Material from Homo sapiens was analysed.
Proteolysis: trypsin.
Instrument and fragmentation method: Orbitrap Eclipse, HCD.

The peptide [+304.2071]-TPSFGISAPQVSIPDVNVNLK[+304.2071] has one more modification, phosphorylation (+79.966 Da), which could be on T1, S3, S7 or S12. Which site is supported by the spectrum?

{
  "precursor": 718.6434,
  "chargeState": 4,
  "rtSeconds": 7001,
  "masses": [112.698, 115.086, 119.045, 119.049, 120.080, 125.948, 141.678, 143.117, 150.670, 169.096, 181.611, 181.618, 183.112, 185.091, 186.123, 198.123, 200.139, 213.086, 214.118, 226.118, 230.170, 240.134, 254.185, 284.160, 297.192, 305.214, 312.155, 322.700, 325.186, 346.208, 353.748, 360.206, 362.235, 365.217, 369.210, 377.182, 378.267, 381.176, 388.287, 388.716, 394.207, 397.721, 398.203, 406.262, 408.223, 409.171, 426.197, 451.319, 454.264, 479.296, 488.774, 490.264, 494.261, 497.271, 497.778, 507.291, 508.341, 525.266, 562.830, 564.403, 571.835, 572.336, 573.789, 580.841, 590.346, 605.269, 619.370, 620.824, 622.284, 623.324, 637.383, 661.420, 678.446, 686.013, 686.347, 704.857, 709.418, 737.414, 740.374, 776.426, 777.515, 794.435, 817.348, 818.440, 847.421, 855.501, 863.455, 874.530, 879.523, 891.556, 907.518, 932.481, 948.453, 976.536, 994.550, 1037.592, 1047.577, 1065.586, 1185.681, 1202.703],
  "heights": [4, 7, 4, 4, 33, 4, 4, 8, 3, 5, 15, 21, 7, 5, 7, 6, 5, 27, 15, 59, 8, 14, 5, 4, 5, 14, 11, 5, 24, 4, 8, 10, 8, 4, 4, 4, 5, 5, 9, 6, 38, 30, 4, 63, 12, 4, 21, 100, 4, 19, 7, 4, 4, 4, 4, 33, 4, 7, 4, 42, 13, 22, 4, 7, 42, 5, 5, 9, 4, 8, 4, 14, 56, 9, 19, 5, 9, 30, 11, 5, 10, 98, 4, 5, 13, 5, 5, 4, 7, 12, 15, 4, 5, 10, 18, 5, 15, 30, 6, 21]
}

On the basis of b7 at 994.550 and b8 at 1065.586, the site that fits is S12, not S7. Compatible with b3 at 590.346, b5 at 794.435 and b8 at 1065.586: S12. Not compatible: S3. Localization to S12 is in line with b1 at 406.262, b3 at 590.346 and b5 at 794.435; localization to T1 is not. So it is S12: [+304.2071]-TPSFGISAPQVS[+79.9663]IPDVNVNLK[+304.2071].

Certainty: 99%
Interpreted peaks: 451.32 y1, 794.44 b5, 406.26 b1, 226.12 internal-PQ, 678.45 y3, 590.35 b3, 564.40 y2, 120.08 immonium F, 1065.59 b8, 737.41 b4, 213.09 internal-PD, 325.19 internal-PQV, 572.34 b3-H2O, 426.20 internal-PDVN, 1202.70 y8, 994.55 b7, 907.52 b6, 214.12 internal-VN, 1047.58 b8-H2O, 305.21 cleaved tag, 661.42 y3-NH3, 891.56 y5, 312.16 internal-PDV, 777.52 y4, 976.54 b7-H2O, 709.42 a4, 186.12 internal-VN-CO, 879.52 a6, 525.27 internal-PDVNV, 1185.68 y8-NH3, 198.12 internal-PQ-CO, 185.09 internal-PS, 1037.59 a8, 169.10 internal-AP, 605.27 internal-PQVS[+79.9663]I, 378.27 a1, 776.43 b5-H2O, 369.21 internal-ISAP, 874.53 y5-NH3